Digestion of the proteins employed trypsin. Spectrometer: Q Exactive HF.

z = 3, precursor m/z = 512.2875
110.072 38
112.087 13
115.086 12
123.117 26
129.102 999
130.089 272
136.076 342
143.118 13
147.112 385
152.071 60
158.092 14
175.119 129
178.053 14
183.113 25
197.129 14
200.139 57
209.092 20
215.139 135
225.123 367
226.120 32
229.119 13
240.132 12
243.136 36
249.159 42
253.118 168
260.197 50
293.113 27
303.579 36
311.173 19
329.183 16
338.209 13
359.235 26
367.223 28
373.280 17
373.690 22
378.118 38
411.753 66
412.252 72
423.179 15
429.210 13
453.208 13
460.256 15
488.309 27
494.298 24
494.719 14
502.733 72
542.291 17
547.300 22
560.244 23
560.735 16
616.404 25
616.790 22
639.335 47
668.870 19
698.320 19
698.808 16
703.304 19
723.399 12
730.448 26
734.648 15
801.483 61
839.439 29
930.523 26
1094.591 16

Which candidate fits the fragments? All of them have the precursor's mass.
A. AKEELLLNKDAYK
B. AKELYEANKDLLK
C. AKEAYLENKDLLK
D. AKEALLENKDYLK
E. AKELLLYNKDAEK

Select B (AKELYEANKDLLK).

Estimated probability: 99%
Peak identities:
147.112	y1 +K
260.197	y2 +L
373.280	y3 +L
488.309	y4 +D
616.404	y5 +K
730.448	y6 +N
801.483	y7 +A
930.523	y8 +E
547.300	y9^2+ +Y
200.139	b2 +AK
329.183	b3 +E
129.102	y1-H2O
130.089	y1-NH3
723.399	y12-H2O^2+
183.113	b2-NH3
311.173	b3-H2O
429.210	ANKD internal
136.076	imm. Y